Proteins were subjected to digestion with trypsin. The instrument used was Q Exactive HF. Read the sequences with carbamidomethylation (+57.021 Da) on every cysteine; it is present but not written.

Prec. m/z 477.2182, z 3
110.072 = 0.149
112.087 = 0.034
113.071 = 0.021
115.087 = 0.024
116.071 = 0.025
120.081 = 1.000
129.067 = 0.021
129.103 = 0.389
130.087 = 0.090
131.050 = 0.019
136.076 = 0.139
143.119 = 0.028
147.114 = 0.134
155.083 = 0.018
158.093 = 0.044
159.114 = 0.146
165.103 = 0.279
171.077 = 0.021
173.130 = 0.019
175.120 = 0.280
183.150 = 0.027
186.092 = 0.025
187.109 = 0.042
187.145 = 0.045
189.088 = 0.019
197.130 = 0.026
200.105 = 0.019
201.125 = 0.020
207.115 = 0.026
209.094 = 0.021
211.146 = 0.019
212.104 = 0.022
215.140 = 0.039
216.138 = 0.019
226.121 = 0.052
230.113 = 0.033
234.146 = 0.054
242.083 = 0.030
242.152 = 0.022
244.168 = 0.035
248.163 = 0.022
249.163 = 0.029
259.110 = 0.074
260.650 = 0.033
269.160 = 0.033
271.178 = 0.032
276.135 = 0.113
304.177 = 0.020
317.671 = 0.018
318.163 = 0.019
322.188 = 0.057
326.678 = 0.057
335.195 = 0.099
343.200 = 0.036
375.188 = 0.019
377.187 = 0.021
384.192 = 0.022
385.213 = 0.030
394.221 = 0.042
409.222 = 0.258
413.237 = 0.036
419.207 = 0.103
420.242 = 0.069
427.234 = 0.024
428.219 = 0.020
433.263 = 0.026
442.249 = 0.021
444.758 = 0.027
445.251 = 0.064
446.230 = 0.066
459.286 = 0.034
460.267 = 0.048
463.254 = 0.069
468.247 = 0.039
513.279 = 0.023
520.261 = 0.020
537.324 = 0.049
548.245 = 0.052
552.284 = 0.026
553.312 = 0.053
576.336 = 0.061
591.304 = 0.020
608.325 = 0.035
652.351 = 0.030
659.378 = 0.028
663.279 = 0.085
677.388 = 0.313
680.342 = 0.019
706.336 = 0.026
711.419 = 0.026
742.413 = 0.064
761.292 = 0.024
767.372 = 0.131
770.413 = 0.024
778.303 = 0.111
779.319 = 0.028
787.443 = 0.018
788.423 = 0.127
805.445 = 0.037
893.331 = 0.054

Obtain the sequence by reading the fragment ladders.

From precursor m/z 477.2182 and charge 3+, the neutral mass comes to 1428.633 Da.

y ladder as read from the C-terminus, with water plus a proton (19.018) as the base:
y1 175.120: +156.102 = R
y2 322.188: +147.068 = F
y3 409.222: +87.034 = S
y4 537.324: +128.102 = K
y5 652.351: +115.027 = D
y6 767.372: +115.021 = D
Going from the last y ion to the whole peptide (MH+): 662.27 = an unassigned stretch

b ladder, starting at 1.007 for a proton, read from the N-terminus:
b2 304.177: +303.170 = maybe F + R; order not shown
b3 419.207: +115.030 = D
b4 548.245: +129.038 = E
b5 663.279: +115.034 = D
b6 778.303: +115.024 = D
b7 893.331: +115.028 = D

What the steps support is {303.170}DEDDDKSFR; they leave the rest open.

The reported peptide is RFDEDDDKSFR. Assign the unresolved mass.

Gap 303.170 -> RF (303.170)
Calculated mass 1428.627 Da; observed 1428.633 Da.

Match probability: 99%
Peak annotations:
y1: 175.120
y2: 322.188
y3: 409.222
y4: 537.324
y4++: 269.160
y5: 652.351
y5++: 326.678
y6: 767.372
y6++: 384.192
b2: 304.177
b3: 419.207
b4: 548.245
b5: 663.279
b6: 778.303
b7: 893.331
y1-NH3: 158.093
y4-NH3++: 260.650
y5-H2O++: 317.671
y5-NH3++: 318.163
y6-H2O++: 375.188
b6-NH3: 761.292
immonium R-NH3: 112.087
immonium F: 120.081